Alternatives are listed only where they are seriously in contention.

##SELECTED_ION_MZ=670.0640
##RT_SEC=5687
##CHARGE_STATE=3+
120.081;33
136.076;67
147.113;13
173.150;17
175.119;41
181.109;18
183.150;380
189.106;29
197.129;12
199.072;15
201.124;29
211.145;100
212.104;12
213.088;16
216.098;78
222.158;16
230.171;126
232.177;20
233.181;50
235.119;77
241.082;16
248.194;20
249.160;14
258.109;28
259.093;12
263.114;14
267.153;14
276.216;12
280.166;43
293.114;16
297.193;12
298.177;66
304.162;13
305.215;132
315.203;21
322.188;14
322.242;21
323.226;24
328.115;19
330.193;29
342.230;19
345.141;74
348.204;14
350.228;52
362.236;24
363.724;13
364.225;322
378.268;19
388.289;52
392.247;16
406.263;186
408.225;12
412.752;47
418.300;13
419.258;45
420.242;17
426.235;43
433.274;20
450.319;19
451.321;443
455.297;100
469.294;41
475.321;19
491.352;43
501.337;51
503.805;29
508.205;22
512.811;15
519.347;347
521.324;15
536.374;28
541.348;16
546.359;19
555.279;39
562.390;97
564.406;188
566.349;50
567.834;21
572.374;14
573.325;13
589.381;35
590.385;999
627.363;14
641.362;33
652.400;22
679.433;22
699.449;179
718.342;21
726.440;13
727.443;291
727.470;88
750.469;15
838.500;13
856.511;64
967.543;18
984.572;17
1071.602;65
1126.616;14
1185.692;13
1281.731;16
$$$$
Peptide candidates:
1. [TMTpro]-TLAHPISQEYLK[TMTpro] (confident)
PTMs: a TMTpro tag on the N-terminus and a TMTpro tag on K12
Molecular formula: C80[13C]14H152N18[15N]4O25
Precursor error: +2.6 ppm
Share of listed intensity explained: 78%
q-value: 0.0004
Observed mass: 2007.170 Da
Residues the ladder does not order: none
Matched peaks:
  451.321 y(1)+
  564.406 y(2)+
  727.470 y(3)+
  856.511 y(4)+
  984.572 y(5)+
  1071.602 y(6)+
  406.263 b(1)+
  519.347 b(2)+
  590.385 b(3)+
  727.443 b(4)+
  364.225 b(4)++
  412.752 b(5)++
  469.294 b(6)++
  512.811 b(7)++
  641.362 b(9)++
  838.500 y(4)-H2O+
  420.242 y(4)-NH3++
  967.543 y(5)-NH3+
  501.337 b(2)-H2O+
  572.374 b(3)-H2O+
  503.805 b(7)-H2O++
  567.834 b(8)-H2O++
  378.268 a(1)+
  491.352 a(2)+
  562.390 a(3)+
  699.449 a(4)+
  183.150 PI-CO internal
  201.124 IS internal
  211.145 PI internal
  216.098 SQ internal
  235.119 HP internal
  258.109 QE internal
  280.166 PIS-H2O internal
  293.114 EY internal
  298.177 PIS internal
  322.188 LAH internal
  345.141 SQE internal
  348.204 HPI internal
  426.235 PISQ internal
  508.205 SQEY internal
  555.279 PISQE internal
  718.342 PISQEY internal
  136.076 immonium Y
  305.215 whole tag

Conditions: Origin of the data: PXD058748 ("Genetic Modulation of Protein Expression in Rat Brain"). Material from Rattus norvegicus was analysed. The sample: material: whole brain. Digest: trypsin. Mass spectrometer Orbitrap Fusion, fragmentation HCD.